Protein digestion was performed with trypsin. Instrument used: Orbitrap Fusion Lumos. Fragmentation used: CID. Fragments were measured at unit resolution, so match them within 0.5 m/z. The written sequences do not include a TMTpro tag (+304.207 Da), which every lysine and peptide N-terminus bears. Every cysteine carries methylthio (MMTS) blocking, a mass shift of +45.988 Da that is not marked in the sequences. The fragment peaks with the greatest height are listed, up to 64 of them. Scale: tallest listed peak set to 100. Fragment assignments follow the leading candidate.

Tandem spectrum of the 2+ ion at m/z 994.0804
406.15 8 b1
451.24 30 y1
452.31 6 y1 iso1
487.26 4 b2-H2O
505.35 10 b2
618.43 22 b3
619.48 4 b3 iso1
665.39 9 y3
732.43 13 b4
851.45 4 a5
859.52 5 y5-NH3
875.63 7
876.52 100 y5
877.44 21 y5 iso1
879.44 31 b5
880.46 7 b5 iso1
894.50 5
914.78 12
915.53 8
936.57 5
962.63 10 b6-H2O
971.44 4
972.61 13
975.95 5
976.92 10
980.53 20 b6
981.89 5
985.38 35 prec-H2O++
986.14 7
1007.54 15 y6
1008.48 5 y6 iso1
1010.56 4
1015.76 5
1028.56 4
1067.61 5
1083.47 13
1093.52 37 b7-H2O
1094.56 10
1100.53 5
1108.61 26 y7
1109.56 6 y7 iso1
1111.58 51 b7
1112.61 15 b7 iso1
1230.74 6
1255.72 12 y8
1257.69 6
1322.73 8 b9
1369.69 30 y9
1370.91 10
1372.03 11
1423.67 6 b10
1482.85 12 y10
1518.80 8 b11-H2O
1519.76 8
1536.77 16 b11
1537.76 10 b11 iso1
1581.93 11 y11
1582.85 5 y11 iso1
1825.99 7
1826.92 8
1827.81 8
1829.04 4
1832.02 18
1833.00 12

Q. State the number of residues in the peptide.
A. 12 residues in total.

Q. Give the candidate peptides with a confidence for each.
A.
- TVINFTMPNTIK (0.99)